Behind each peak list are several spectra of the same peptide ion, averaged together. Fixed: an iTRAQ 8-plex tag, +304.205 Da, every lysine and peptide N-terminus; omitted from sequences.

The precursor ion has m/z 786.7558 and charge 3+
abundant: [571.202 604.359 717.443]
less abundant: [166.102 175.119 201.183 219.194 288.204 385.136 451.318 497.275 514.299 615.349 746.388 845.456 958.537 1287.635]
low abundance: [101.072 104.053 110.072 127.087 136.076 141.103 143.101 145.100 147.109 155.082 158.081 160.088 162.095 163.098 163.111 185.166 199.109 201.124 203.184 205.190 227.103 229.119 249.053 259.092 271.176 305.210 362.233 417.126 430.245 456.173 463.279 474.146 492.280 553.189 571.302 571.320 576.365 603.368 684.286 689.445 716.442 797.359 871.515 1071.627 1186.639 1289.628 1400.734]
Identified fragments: 175.119 y1 +R; 288.204 y2 +L; 514.299 y4 +PE; 615.349 y5 +T; 746.388 y6 +M; 845.456 y7 +V; 958.537 y8 +L; 1071.627 y9 +L; 1186.639 y10 +D; 362.233 b1 +G; 604.359 b3 +EI; 717.443 b4 +L; 871.515 b6 +PG; 1287.635 b10; 1400.734 b11 +L; 271.176 y2-NH3; 497.275 y4-NH3; 463.279 a2; 576.365 a3; 689.445 a4; 127.087 PG-CO internal; 155.082 PG internal; 199.109 TP internal; 201.124 DL-CO internal; 227.103 PE internal; 229.119 DL internal; 385.136 PGN[Deamidated]D internal; 417.126 N[Deamidated]DAD internal; 456.173 PGN[Deamidated]DA internal; 571.202 PGN[Deamidated]DAD internal; 104.053 immonium M; 305.210 whole tag
Putative peptide: GEILPGN[Deamidated]DADLLVMTPELR (99%)
Mods: deamidation on N7
Elemental formula: C96[13C]7H172N25[15N]O34S
Theoretical neutral mass: 2357.2455 Da
Intensity explained: 75%
Backbone bonds with an ion: 13 of 18
Stretches of unproven order: E2-I3, P5-G6, N7-A9, P16-E17

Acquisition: Derived from Escherichia coli. Precursors were fragmented using HCD.